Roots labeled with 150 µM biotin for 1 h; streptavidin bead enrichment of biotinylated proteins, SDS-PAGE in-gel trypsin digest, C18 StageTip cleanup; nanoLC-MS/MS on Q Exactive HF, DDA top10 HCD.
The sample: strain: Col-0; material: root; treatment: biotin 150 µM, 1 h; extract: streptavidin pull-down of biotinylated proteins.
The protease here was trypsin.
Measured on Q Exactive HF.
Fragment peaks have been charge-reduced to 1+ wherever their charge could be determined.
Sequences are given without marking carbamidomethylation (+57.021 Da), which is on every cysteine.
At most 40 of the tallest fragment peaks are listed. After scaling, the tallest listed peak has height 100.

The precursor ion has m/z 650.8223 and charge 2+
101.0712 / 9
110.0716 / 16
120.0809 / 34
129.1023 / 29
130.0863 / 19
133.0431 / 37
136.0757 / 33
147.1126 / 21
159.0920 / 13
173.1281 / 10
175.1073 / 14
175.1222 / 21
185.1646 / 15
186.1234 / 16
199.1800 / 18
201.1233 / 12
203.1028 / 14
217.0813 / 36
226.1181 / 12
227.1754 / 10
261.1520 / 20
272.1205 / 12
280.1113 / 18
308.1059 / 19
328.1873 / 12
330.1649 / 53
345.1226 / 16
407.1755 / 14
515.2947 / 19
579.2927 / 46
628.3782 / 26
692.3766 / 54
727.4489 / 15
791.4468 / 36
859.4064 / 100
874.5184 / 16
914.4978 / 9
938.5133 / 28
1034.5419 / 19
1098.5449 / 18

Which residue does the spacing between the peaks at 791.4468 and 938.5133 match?
Gap: 147.0665 | Match: phenylalanine (F) | Residue mass: 147.0684

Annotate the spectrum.
y6 692.3766, y5 579.2927, imm(C(cam)) 133.0431, y7 791.4468, imm(F) 120.0809, y8 938.5133, y6-CH4SO 628.3782, y9-CH4SO 1034.5419, y5-CH4SO 515.2947, y9 1098.5449, y8-CH4SO 874.5184, b3-H2O 345.1226, y7-CH4SO 727.4489, a2 175.1073, int. CFV 407.1755, b2 203.1028

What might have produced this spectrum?
TTCFVLGM(ox)LSR
Reliability: near certain, 99%

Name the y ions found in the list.
y5, y6, y7, y8 and y9.

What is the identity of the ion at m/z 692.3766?
That peak, m/z 692.3766, is y6: the last 6 residues (LGMLSR), charge 1+.

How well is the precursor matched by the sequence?
The error is -1.1 ppm relative to the theoretical m/z of 650.8230.